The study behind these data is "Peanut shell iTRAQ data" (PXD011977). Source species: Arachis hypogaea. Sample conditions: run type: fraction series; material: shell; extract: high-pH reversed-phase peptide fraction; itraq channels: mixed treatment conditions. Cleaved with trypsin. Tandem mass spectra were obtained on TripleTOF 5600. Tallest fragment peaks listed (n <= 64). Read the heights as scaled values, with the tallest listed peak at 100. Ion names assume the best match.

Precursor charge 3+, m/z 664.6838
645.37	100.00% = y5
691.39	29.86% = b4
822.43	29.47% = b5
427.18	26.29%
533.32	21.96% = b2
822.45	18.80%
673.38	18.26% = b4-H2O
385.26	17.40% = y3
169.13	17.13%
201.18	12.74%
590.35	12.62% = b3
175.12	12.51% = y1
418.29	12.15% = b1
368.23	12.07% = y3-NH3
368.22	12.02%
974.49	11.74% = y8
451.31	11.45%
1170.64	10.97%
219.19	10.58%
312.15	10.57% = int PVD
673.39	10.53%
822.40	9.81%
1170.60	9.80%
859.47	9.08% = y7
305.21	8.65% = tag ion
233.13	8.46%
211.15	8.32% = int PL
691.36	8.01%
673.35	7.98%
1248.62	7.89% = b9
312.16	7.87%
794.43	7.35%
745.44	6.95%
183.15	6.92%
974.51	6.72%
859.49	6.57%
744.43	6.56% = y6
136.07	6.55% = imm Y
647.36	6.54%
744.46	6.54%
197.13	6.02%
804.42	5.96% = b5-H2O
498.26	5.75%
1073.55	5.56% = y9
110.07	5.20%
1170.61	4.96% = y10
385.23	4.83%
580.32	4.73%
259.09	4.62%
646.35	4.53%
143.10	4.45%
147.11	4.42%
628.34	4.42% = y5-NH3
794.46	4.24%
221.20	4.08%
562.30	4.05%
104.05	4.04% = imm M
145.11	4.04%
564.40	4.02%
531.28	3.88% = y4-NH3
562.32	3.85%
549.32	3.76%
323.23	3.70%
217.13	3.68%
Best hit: (+304.21)-LDGTMPVDDVPYPLR
ID confidence: secure
Formula: C82[13C]7H142N21[15N]O27S | Theoretical neutral mass: 1991.0341 Da | Mass error: -2.3 ppm | Matched intensity: 54% | Backbone bonds with an ion: 12 of 14 | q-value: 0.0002 | Residues whose order the peaks leave open: P11-Y12, P13-L14